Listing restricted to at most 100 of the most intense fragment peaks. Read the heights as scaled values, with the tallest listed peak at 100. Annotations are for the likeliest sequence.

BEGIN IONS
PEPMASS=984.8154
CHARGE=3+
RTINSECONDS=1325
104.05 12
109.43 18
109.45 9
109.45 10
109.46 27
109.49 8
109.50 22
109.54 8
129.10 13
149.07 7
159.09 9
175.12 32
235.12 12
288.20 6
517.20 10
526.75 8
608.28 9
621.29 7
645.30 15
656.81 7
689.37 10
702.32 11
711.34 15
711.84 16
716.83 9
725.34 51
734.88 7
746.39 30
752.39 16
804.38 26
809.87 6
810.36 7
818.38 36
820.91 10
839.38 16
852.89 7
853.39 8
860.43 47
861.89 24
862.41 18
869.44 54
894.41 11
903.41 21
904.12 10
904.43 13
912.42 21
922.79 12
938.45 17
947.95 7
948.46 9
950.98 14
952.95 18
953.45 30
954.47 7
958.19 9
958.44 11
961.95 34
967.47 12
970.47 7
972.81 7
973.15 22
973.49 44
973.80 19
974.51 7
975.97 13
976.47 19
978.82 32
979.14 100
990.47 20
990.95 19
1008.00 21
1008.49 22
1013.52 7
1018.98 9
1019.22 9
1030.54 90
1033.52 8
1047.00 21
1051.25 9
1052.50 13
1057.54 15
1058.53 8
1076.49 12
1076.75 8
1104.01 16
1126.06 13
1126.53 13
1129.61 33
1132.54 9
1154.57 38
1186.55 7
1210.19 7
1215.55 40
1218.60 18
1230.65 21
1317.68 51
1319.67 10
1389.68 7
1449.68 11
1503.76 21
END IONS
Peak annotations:
175.12 y1 +R
689.37 y8
746.39 y9 +G
860.43 y10 +N
1030.54 y12 +GL
1129.61 y13 +V
1230.65 y14 +T
1317.68 y15 +S
1503.76 y16 +W
752.39 y16²⁺
820.91 y17²⁺ +H
869.44 y18²⁺ +P
950.98 y19²⁺ +Y
1008.00 y20²⁺ +N
1057.54 y21²⁺ +V
1126.06 y22²⁺ +H
1154.57 y23²⁺ +G
1218.60 y24²⁺ +K
922.79 y28³⁺
517.20 b5
645.30 b6 +K
702.32 b7 +G
839.38 b8 +H
938.45 b9 +V
1052.50 b10 +N
526.75 b10²⁺
1215.55 b11 +Y
608.28 b11²⁺
656.81 b12²⁺ +P
1449.68 b13 +H
725.34 b13²⁺
818.38 b14²⁺ +W
861.89 b15²⁺ +S
912.42 b16²⁺ +T
961.95 b17²⁺ +V
990.47 b18²⁺ +G
1047.00 b19²⁺ +L
1104.01 b20²⁺ +N
1132.54 b21²⁺ +G
1013.52 y12-NH3
716.83 b13-NH3²⁺
809.87 b14-NH3²⁺
852.89 b15-H2O²⁺
903.41 b16-H2O²⁺
952.95 b17-H2O²⁺
953.45 b17-NH3²⁺
978.82 prec-H2O³⁺
979.14 prec-NH3³⁺
235.12 internal PH
159.09 immonium W
853.39 b15-H2O²⁺ isotope
Best hit: WGGSEKGHVNYPHWSTVGLNGGGGGTGKR
Match probability: 0.98
Calculated mass: 2951.4175 Da | Error: +2.3 ppm | Matched intensity: 66% | Cleavages seen: 19 of 28 | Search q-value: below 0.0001 | From protein: alpha-L-fucosidase (Amuc_0392, B2UNB9) | Neutral mass: 2951.424 Da

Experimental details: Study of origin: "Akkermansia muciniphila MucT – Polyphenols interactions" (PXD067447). Organism(s): Akkermansia muciniphila ATCC BAA-835. Cell pellets lysed by sonication in Tris buffer, proteins reduced, alkylated and trypsin digested; peptides analysed by nanoLC-MS/MS on an nLC1000 with an Orbitrap Exploris 480. Sample details: strain: MucT (ATCC BAA-835); material: cells; medium: basal medium; treatment: vehicle control; time: 12 h. The digestion used trypsin. Peptides were fragmented with HCD and the spectra were recorded on Orbitrap Exploris 480.